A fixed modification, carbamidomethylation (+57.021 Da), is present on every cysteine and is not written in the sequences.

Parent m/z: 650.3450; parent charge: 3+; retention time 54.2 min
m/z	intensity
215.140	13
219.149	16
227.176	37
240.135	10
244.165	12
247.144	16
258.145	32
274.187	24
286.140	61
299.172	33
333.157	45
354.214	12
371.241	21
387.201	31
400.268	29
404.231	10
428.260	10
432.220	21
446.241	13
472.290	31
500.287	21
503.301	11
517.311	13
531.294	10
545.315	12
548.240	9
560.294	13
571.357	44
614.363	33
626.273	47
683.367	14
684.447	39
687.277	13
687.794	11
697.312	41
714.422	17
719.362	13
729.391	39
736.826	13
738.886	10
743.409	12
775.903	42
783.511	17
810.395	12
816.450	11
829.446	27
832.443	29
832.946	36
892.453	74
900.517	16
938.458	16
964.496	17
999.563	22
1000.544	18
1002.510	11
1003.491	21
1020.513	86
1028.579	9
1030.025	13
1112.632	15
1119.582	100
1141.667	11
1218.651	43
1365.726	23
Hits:
#1 DGILGQFVVQYDVDRPK (prob. 99%)
Chemical formula: C88H137N23O27
Monoisotopic mass: 1948.0054 Da
Precursor error: +4.0 ppm
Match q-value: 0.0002
Protein: Inter-alpha-trypsin inhibitor heavy chain H4-like isoform X1 (LOC113522488, A0A6J3CFW0)
Residues: 296-312
Taxon: Galleria mellonella
Observed mass: 1948.013 Da
Annotated peaks: FV-CO internal 219.149; IL internal 227.176; y2 244.165; FV internal 247.144; b3 286.140; y5-NH3++ 299.172; GQF internal 333.157; y3 400.268; LGQF internal 446.241; y9++ 560.294; y5 614.363; y11++ 683.367; y6 729.391; y12-NH3++ 738.886; y13++ 775.903; y14++ 832.443; y14++ 13C 832.946; y7 892.453; y8-H2O 1002.510; y8-NH3 1003.491; y8 1020.513; y9 1119.582; y10 1218.651; y11 1365.726

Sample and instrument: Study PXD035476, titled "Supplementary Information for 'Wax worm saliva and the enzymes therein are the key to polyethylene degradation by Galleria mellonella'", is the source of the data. Taxonomy: Galleria mellonella. Digestion of the proteins employed trypsin. Spectrometer: Q Exactive HF.